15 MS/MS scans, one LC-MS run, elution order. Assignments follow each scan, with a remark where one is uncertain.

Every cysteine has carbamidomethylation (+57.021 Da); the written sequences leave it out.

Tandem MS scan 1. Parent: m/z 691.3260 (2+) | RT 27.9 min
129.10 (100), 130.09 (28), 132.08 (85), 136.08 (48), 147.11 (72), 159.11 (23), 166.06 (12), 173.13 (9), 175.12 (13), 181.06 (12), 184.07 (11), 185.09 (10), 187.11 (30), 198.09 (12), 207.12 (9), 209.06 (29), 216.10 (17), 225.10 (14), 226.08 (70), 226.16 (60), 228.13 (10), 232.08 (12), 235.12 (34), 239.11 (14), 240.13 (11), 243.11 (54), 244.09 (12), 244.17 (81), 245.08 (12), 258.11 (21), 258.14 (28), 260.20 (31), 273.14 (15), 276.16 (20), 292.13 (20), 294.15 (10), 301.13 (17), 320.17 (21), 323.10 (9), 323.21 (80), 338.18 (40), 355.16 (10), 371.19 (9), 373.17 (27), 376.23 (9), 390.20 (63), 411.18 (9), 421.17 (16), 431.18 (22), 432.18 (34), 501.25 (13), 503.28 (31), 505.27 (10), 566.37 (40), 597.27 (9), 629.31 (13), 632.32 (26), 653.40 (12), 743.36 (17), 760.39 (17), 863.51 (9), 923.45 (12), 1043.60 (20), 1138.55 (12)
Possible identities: {"NQNTYQEINEK with an M+1 precursor": "very high"}
Monoisotopic mass: 1379.6317 Da
Fragment ions: y1-H2O 129.10, y1-NH3 130.09, Y immonium 136.08, y1 147.11, b2-H2O 225.10, b2-NH3 226.08, b2 243.11, y2-H2O 258.14, y2 276.16, internal-QEI 371.19, y3-NH3 373.17, y3 390.20, internal-YQE 421.17, y4 503.28, y5 632.32, y6-NH3 743.36, y6 760.39, y7 923.45, y9 1138.55

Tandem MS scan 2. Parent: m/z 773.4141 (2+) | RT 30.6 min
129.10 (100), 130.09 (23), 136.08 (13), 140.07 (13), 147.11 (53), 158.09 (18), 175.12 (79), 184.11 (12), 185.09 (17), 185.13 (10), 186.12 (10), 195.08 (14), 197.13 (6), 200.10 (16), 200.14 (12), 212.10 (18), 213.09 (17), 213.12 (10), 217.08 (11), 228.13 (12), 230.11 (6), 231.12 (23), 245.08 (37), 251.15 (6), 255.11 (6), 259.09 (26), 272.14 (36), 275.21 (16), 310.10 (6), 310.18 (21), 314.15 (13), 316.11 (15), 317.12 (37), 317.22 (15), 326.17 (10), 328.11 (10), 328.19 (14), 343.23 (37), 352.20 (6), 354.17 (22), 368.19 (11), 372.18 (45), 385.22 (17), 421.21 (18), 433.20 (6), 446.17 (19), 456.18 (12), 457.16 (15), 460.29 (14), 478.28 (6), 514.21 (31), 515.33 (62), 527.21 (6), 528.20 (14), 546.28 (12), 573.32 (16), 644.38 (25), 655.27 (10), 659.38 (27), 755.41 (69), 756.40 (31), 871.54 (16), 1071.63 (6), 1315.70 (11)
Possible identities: {"QTDEAQVIAQNAKK with an M+2 precursor": "high"}
Monoisotopic mass: 1542.8002 Da
Fragment ions: y1-H2O 129.10, y1-NH3 130.09, y1 147.11, b2-H2O 212.10, b2-NH3 213.09, b2 230.11, y2 275.21, b3-NH3 328.11, b4-H2O 456.18, b4-NH3 457.16, y4 460.29, b5-H2O 527.21, b5-NH3 528.20, b6-H2O 655.27, y6 659.38, y8 871.54

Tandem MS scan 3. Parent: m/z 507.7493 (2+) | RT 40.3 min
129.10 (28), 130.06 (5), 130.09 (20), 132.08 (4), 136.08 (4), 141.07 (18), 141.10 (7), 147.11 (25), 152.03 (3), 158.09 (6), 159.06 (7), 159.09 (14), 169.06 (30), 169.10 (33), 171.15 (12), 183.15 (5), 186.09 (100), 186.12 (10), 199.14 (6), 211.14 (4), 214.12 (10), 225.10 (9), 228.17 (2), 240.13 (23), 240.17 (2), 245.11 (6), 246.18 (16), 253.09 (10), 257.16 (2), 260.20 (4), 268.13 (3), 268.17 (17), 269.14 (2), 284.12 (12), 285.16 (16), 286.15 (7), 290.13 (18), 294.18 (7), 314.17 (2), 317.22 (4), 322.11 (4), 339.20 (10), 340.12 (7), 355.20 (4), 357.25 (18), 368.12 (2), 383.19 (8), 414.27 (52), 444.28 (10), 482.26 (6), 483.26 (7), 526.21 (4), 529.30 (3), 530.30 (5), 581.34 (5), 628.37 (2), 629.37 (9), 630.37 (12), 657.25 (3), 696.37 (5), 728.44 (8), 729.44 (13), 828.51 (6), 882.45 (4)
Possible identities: {"MWDHSPLK with an M+1 precursor": "very high"}
Monoisotopic mass: 1012.4800 Da
Fragment ions: y1-H2O 129.10, y1-NH3 130.09, y1 147.11, W immonium 159.09, y2 260.20, a2 290.13, y3 357.25, y4 444.28, y5 581.34, b5 657.25, y6 696.37, y7 882.45

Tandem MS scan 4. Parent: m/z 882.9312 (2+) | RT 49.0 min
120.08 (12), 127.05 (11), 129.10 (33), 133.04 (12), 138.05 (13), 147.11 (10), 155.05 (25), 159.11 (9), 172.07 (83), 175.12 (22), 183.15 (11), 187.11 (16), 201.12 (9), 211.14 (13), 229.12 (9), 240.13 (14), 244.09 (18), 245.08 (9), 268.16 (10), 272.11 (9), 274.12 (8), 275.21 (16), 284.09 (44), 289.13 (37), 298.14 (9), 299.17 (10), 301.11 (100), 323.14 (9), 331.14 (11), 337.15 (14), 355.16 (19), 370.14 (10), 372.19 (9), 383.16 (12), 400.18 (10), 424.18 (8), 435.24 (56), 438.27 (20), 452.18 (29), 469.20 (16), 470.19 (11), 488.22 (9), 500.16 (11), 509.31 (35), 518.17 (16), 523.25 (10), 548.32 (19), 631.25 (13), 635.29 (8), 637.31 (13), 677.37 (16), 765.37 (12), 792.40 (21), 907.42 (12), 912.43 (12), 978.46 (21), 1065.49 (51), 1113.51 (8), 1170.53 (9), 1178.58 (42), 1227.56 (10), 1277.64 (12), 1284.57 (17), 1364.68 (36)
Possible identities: {"GNEVSVLSADDEICKK with an M+1 precursor": "very high"}
Monoisotopic mass: 1762.8407 Da
Fragment ions: y1-H2O 129.10, C(cam) immonium 133.04, y1 147.11, b2-NH3 155.05, internal-VS-CO 159.11, b2 172.07, internal-VS 187.11, internal-LS 201.12, internal-EV 229.12, internal-NE 244.09, internal-DE 245.08, internal-IC 274.12, y2 275.21, b3-NH3 284.09, internal-CK 289.13, b3 301.11, a4 372.19, b4-NH3 383.16, b4 400.18, y3 435.24, b5-H2O 469.20, b5-NH3 470.19, y4 548.32, y5 677.37, y6 792.40, y7 907.42, y8 978.46, y9 1065.49, y10 1178.58, y11 1277.64, y12 1364.68

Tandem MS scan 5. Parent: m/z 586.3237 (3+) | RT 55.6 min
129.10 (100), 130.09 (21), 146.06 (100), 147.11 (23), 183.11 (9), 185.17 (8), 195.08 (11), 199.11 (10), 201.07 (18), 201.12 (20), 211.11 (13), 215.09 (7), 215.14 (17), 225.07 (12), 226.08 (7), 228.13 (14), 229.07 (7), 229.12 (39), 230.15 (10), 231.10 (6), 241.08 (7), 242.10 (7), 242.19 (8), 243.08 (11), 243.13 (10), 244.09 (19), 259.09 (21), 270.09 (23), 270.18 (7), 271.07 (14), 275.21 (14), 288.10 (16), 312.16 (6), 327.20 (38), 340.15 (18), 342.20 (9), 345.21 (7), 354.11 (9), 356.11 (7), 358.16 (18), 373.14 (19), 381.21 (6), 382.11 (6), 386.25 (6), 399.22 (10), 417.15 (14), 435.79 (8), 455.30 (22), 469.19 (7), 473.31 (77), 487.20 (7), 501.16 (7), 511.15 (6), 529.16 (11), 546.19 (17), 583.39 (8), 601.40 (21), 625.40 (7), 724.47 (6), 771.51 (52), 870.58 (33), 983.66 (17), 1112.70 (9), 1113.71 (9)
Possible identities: {"(+42.01)-MNEEVEIVGIKPTKK": "moderate"}
Fragment ions: y1-H2O 129.10, y1-NH3 130.09, a1 146.06, y1 147.11, internal-PT 199.11, internal-EV-CO 201.12, internal-EV-H2O 211.11, internal-EI-CO 215.14, internal-NE-H2O 226.08, internal-EV 229.12, internal-TK 230.15, internal-EE-CO 231.10, internal-EE-H2O 241.08, internal-IK 242.19, internal-EI 243.13, internal-NE 244.09, internal-EE 259.09, b2-H2O 270.09, internal-IVG 270.18, b2-NH3 271.07, y2 275.21, b2 288.10, internal-KPT 327.20, internal-EEV-H2O 340.15, internal-VEI 342.20, internal-EEV 358.16, internal-NEE 373.14, internal-EIVG 399.22, b3 417.15, y8^2 435.79, y4-H2O 455.30, y4 473.31, internal-EEVE 487.20, b4-NH3 529.16, b4 546.19, y5-H2O 583.39, y5 601.40, y7 771.51, y8 870.58, y9 983.66, y10 1112.70, y10 M+1 1113.71

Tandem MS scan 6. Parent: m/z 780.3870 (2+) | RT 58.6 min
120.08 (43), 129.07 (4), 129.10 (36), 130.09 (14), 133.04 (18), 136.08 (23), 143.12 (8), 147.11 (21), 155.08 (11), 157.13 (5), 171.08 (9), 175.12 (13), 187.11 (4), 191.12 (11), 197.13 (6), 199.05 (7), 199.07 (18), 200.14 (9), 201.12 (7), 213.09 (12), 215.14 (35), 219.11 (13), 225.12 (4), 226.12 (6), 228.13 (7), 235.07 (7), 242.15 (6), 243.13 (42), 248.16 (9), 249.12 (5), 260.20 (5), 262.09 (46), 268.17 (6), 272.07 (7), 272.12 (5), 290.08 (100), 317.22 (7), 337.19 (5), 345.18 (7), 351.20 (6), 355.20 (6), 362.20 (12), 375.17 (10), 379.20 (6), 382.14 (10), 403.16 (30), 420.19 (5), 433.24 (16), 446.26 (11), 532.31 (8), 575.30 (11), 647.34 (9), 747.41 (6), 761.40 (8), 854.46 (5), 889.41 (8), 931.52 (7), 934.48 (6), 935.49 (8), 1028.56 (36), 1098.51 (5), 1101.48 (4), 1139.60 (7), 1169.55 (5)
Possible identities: {"CEIQ(+0.98)PGLSVEEGIK": "high", "CEIQPGLSVEEGIK with an M+1 precursor": "very low"}
Deamidation and a 13C precursor both add about 1 Da.
Monoisotopic mass: 1558.7549 Da
Fragment ions, taking the likeliest candidate: y1-H2O 129.10, y1-NH3 130.09, a1 133.04, y1 147.11, internal-PG 155.08, internal-SV 187.11, internal-LS 201.12, internal-EI-CO 215.14, internal-EI-H2O 225.12, internal-EI 243.13, y2 260.20, a2 262.09, internal-PGL 268.17, b2-H2O 272.07, b2 290.08, y3 317.22, internal-PGLS 355.20, a3 375.17, b3 403.16, y4 446.26, y5 575.30, y7 761.40, y9 931.52, y10 1028.56, y11-H2O 1139.60

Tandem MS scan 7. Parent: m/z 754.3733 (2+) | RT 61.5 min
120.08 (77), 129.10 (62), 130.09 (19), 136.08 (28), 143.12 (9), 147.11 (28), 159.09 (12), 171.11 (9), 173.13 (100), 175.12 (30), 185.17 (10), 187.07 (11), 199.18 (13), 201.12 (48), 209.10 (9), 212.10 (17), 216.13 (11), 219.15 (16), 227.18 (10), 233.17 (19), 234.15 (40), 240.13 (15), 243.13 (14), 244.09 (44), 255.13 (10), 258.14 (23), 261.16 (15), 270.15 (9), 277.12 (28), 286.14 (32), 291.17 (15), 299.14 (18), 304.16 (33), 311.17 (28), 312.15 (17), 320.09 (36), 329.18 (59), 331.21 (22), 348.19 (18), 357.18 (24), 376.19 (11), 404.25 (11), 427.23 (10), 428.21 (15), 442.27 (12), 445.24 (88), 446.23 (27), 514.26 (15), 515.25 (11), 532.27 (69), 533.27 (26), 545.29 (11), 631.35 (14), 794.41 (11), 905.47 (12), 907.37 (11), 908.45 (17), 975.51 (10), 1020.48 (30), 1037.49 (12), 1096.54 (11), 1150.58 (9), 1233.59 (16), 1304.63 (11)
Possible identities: {"ADGLLENYVSPNSK with an M+1 precursor": "high"}
Monoisotopic mass: 1505.7362 Da
Fragment ions: y1-H2O 129.10, y1-NH3 130.09, Y immonium 136.08, y1 147.11, b2 187.07, y2-H2O 216.13, y2 234.15, b3 244.09, internal-DGL 286.14, internal-SPN 299.14, a4 329.18, y3 348.19, b4 357.18, y4-H2O 427.23, y4-NH3 428.21, y4 445.24, y5-H2O 514.26, y5-NH3 515.25, y5 532.27, y6 631.35, y7 794.41, y8 908.45, y9 1037.49, y10 1150.58

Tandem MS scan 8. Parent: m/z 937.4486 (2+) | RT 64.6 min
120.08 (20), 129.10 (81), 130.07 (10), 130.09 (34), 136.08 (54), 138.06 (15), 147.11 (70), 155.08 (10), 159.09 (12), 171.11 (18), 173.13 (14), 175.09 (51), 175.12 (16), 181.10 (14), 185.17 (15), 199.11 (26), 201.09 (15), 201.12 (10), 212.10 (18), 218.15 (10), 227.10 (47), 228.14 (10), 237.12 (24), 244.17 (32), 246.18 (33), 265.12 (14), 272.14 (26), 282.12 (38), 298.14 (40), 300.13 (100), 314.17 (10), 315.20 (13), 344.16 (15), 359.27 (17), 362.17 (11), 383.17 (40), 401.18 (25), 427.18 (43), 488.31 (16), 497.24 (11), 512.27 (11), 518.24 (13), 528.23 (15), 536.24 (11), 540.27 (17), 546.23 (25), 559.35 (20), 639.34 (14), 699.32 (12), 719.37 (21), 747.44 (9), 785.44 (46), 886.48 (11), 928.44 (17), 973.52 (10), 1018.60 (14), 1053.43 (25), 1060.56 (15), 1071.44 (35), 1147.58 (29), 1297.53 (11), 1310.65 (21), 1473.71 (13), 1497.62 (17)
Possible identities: {"W(+15.99)PTYYSSSTPEAELVK": "moderate"}
Fragment ions: y1-H2O 129.10, y1-NH3 130.09, Y immonium 136.08, y1 147.11, W immonium 159.09, internal-PT-CO 171.11, a1 175.09, internal-PT-H2O 181.10, internal-PT 199.11, internal-EA 201.09, internal-PE 227.10, internal-TY-CO 237.12, y2 246.18, internal-TY 265.12, a2 272.14, b2-H2O 282.12, internal-PEA 298.14, b2 300.13, internal-AEL 314.17, internal-PTY-H2O 344.16, y3 359.27, internal-PTY 362.17, b3-H2O 383.17, b3 401.18, internal-PEAE 427.18, y4 488.31, internal-PEAEL 540.27, b4-H2O 546.23, y5 559.35, internal-PEAELV 639.34, y7 785.44, y8 886.48, parent-H2O^2 928.44, y9 973.52, y10 1060.56, b9-H2O 1071.44, y11 1147.58, b11-H2O 1297.53, y12 1310.65, y13 1473.71, b13-H2O 1497.62

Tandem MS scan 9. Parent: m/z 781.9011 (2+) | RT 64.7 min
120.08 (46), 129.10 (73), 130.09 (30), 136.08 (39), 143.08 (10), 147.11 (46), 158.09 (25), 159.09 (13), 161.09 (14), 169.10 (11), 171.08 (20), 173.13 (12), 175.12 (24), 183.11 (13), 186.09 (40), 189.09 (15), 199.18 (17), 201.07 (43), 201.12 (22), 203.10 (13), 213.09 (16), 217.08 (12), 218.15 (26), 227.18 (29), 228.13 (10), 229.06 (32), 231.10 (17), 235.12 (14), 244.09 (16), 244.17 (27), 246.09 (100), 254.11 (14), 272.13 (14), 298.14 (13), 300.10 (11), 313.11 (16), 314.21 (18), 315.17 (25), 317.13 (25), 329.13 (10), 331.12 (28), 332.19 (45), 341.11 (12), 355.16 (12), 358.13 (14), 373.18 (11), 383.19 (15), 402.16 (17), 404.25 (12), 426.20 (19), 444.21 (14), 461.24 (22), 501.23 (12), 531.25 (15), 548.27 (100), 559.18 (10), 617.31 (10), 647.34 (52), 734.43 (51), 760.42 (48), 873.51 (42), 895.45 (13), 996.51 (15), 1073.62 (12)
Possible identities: {"MNAGDSIILVSENAK with an M+1 precursor": "very high"}
Monoisotopic mass: 1560.7818 Da
Fragment ions: y1-H2O 129.10, y1-NH3 130.09, y1 147.11, internal-NA-CO 158.09, internal-NA 186.09, internal-SE-CO 189.09, internal-II-CO 199.18, y2-NH3 201.12, internal-SE 217.08, y2 218.15, internal-II 227.18, b2-NH3 229.06, internal-EN 244.09, b2 246.09, internal-SEN-H2O 313.11, internal-SII 314.21, y3-NH3 315.17, b3 317.13, internal-SEN 331.12, y3 332.19, internal-NAGD 358.13, internal-GDSI 373.18, internal-SENA 402.16, y4-NH3 444.21, y4 461.24, y5-NH3 531.25, y5 548.27, b6-NH3 559.18, y6 647.34, y7 760.42, y8 873.51, y10 1073.62

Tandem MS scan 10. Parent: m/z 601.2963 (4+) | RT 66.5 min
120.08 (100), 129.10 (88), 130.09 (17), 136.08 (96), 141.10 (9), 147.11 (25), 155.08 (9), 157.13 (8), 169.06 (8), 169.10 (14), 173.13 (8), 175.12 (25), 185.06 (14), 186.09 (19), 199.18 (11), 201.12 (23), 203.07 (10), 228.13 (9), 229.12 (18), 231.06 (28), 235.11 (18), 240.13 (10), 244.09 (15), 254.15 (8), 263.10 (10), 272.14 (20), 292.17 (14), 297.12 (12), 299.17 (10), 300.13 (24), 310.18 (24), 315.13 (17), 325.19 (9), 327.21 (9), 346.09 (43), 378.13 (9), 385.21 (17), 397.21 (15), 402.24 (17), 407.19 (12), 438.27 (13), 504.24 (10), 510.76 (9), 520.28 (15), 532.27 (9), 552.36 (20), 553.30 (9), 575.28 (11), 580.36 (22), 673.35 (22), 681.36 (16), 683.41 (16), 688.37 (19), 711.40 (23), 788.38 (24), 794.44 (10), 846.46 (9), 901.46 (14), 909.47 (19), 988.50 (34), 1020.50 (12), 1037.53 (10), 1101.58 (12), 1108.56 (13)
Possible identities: {"YKDLPALDDDFAQDINEKYK with an M+1 precursor": "very high"}
Monoisotopic mass: 2400.1485 Da
Fragment ions: F immonium 120.08, y1-H2O 129.10, y1-NH3 130.09, Y immonium 136.08, y1 147.11, b2 292.17, y2 310.18, internal-AQD 315.13, internal-DDD 346.09, internal-DDF 378.13, internal-DLPA 397.21, b3 407.19, y3 438.27, y8-NH3^2 510.76, b4 520.28, y5 681.36, b6 688.37, y6 794.44, y7 909.47, y8-NH3 1020.50, y8 1037.53, y9 1108.56

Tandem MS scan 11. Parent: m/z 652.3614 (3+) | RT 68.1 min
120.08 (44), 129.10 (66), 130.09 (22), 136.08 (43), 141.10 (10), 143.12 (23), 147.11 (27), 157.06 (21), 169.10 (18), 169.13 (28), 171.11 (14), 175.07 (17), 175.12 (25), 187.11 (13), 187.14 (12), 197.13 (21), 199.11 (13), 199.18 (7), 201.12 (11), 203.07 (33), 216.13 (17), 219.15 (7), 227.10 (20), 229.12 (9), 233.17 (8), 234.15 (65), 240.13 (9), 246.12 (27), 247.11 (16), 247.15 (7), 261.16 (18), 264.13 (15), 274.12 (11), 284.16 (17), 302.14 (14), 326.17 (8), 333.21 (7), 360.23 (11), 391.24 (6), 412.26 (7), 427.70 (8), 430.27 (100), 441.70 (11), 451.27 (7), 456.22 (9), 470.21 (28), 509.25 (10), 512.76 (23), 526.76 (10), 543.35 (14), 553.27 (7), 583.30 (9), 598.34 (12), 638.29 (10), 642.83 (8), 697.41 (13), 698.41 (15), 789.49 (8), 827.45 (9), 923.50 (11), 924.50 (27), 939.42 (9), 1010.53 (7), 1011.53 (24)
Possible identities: {"SDVEKEGHGILFVIPVSK with an M+1 precursor": "very high"}
Monoisotopic mass: 1953.0571 Da
Fragment ions: F immonium 120.08, y1-H2O 129.10, y1-NH3 130.09, y1 147.11, a2 175.07, b2 203.07, y2-H2O 216.13, y2 234.15, internal-PVS 284.16, b3 302.14, y3 333.21, internal-LFV 360.23, y4-H2O 412.26, y4 430.27, b8^2 441.70, b9^2 470.21, b10^2 526.76, y5 543.35, b11^2 583.30, y13^2 698.41, y7 789.49, b9 939.42

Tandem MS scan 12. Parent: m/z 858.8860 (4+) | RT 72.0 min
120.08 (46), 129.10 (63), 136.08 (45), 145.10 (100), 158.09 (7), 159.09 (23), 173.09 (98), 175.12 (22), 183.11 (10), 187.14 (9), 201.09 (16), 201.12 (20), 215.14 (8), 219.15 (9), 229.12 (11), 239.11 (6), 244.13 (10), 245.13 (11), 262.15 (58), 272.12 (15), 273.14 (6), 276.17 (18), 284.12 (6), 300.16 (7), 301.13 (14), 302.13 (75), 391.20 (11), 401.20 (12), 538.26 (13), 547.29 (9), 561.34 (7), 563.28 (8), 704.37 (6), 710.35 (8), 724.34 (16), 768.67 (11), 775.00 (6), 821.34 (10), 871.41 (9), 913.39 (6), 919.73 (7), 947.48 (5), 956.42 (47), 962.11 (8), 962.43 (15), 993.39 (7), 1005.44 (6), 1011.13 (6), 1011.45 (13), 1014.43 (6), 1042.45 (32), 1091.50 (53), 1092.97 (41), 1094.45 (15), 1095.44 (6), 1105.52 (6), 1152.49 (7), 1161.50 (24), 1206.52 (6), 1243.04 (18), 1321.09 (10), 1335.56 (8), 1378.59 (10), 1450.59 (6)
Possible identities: {"TAEVFKDGVYHTGDAAYRDEDGYFWFESR with an M+1 precursor": "very high"}
Monoisotopic mass: 3430.5167 Da
Fragment ions: F immonium 120.08, Y immonium 136.08, a2 145.10, y1-NH3 158.09, W immonium 159.09, b2 173.09, y1 175.12, internal-AE 201.09, internal-EV-CO 201.12, internal-EV 229.12, internal-HT 239.11, internal-KD 244.13, y2-NH3 245.13, y2 262.15, internal-DGV 272.12, internal-YH-CO 273.14, internal-FK 276.17, b3-H2O 284.12, internal-AEV 300.16, internal-YH 301.13, b3 302.13, y3 391.20, b4 401.20, y4 538.26, y5 724.34, y6 871.41, b9 947.48, y15^2 956.42, y17^2 1042.45, y8 1091.50, y18^2 1092.97, y19-H2O^2 1152.49, y19^2 1161.50, y9 1206.52, y20^2 1243.04, y22^2 1321.09, y10 1335.56, y23^2 1378.59, y11 1450.59

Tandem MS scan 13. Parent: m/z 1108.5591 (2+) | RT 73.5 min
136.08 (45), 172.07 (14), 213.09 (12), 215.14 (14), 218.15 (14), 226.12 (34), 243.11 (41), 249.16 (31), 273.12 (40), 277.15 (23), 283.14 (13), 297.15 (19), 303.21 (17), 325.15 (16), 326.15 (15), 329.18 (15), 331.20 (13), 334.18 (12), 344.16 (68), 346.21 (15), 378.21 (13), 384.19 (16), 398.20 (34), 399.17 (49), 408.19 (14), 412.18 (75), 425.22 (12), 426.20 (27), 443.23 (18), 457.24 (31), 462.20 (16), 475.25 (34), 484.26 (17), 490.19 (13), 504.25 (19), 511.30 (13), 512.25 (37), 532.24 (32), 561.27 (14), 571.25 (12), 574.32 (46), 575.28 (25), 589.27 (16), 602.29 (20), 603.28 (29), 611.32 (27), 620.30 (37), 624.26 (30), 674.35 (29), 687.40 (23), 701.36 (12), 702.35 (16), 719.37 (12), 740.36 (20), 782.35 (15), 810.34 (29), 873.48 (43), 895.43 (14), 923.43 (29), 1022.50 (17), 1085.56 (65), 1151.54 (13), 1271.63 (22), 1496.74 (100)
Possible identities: {"YLTGNAVPQGEPDWIVEQAK with an M+1 precursor": "very high"}
Monoisotopic mass: 2214.0957 Da
Fragment ions: Y immonium 136.08, internal-GN 172.07, internal-PD 213.09, internal-LT 215.14, y2 218.15, internal-PQ 226.12, internal-GNA 243.11, a2 249.16, internal-TGN 273.12, b2 277.15, internal-PQG 283.14, y3-NH3 329.18, internal-TGNA 344.16, y3 346.21, b3 378.21, internal-PDW 399.17, y4-H2O 457.24, y4 475.25, internal-PDWI 512.25, b5-NH3 532.24, y5 574.32, b6-H2O 602.29, b6-NH3 603.28, internal-PDWIV 611.32, b6 620.30, internal-PQGEPD 624.26, y6 687.40, b7-H2O 701.36, b7-NH3 702.35, b7 719.37, y13-NH3^2 740.36, y7 873.48, y9 1085.56, y11 1271.63, y13 1496.74

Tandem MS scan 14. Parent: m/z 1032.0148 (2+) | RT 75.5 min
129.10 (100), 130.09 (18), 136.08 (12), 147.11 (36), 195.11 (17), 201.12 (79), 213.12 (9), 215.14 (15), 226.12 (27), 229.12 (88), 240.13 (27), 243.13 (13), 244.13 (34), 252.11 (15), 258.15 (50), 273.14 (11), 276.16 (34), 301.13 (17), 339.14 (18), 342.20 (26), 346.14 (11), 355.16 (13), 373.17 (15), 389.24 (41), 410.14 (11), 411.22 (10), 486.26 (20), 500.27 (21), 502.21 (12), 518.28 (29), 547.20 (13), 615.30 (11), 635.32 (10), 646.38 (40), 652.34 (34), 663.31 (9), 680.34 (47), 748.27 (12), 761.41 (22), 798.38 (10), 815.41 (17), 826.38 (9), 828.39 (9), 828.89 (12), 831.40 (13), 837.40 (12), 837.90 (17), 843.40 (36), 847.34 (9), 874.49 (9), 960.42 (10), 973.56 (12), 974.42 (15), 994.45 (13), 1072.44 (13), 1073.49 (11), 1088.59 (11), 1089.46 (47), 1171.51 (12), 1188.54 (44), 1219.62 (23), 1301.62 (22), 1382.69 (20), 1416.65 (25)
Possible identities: {"DLLSNHYMDVIDKEIEK with an M+1 precursor": "very high"}
Monoisotopic mass: 2061.0089 Da
Fragment ions: y1-H2O 129.10, y1-NH3 130.09, Y immonium 136.08, y1 147.11, a2 201.12, internal-EI-CO 215.14, b2 229.12, internal-EI 243.13, internal-DK 244.13, internal-NH 252.11, y2-H2O 258.15, internal-HY-CO 273.14, y2 276.16, internal-HY 301.13, internal-SNH 339.14, b3 342.20, internal-MDV 346.14, internal-DKE-H2O 355.16, internal-DKE 373.17, y3 389.24, internal-YMD 410.14, b4-H2O 411.22, internal-IDKE 486.26, y4-H2O 500.27, internal-SNHY 502.21, y4 518.28, internal-HYMD 547.20, y5 646.38, a6 652.34, b6-NH3 663.31, b6 680.34, y6 761.41, a7 815.41, b7-NH3 826.38, b14-H2O^2 828.39, b14-NH3^2 828.89, b14^2 837.40, b14^2 M+1 837.90, b7 843.40, y7 874.49, y8 973.56, b9-NH3 1072.44, y9 1088.59, b9 1089.46, b10-NH3 1171.51, b10 1188.54, y10 1219.62, b11 1301.62, y11 1382.69, b12 1416.65

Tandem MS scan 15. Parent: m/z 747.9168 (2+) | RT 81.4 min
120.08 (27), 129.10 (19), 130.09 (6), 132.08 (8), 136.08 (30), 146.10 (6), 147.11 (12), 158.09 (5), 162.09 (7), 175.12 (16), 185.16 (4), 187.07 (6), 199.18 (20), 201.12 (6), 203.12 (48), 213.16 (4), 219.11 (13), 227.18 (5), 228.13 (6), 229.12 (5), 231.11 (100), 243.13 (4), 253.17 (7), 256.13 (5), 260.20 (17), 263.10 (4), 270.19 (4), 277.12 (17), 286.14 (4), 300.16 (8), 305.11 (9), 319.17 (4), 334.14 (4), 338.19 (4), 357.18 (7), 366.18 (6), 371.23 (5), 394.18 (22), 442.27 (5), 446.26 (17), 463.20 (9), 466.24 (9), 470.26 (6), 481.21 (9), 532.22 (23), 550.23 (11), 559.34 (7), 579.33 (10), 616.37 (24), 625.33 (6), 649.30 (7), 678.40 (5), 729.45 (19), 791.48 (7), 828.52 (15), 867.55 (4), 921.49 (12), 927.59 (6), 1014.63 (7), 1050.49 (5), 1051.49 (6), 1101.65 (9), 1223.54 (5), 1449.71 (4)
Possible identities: {"(+26.02)-FGYSSVVLGLGELK": "high"}
Monoisotopic mass: 1493.8130 Da
Fragment ions: F immonium 120.08, y1-H2O 129.10, y1-NH3 130.09, Y immonium 136.08, a1 146.10, y1 147.11, internal-VL-CO 185.16, internal-GE 187.07, a2 203.12, internal-VL 213.16, internal-GLG 228.13, b2 231.11, internal-EL 243.13, y2 260.20, internal-LGE 300.16, internal-GLGE 357.18, a3 366.18, y3-H2O 371.23, b3 394.18, y4 446.26, b4-H2O 463.20, b4 481.21, b5-H2O 550.23, y5 559.34, y6 616.37, b6-H2O 649.30, y7 729.45, y8 828.52, y9 927.59, y11 1101.65

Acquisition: The specimen is from Treponema denticola ATCC 35405. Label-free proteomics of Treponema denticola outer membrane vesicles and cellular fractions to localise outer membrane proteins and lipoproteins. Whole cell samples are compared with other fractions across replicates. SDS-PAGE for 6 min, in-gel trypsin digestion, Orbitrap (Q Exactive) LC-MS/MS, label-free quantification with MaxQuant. Sample conditions: strain: ATCC 35405. Proteins were digested with trypsin. Setup: Q Exactive, HCD.